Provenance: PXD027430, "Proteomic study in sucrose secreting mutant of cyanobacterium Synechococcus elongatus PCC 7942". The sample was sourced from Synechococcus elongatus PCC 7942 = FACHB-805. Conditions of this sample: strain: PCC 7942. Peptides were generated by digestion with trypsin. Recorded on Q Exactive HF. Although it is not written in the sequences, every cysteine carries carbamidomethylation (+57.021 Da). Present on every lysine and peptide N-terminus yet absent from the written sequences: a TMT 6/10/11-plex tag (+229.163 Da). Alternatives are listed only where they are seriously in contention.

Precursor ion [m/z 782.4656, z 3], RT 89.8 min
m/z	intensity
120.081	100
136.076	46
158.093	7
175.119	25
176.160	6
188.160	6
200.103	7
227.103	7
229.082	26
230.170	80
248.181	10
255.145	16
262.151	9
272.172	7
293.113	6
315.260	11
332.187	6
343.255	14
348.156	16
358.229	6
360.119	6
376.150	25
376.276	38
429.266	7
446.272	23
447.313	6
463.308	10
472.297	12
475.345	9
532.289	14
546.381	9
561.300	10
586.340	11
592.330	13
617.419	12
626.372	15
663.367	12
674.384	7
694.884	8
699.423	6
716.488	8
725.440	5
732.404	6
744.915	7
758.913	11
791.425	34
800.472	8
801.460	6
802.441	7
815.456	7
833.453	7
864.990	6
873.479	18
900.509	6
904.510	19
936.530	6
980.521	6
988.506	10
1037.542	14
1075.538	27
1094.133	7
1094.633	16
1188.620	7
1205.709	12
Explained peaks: 376.276 y1, 475.345 y2, 546.381 y3, 617.419 y4, 716.488 y5, 1205.709 y9, 343.255 b1, 472.297 b2, 586.340 b3, 699.423 b4, 800.472 b5, 315.260 a1, 230.170 cleaved tag
Call: LENLTIVQPEQIVAAVK with a sodium ion in place of a proton (+21.982 Da) (unlocalised) [90%]
Measured neutral mass: 2344.375 Da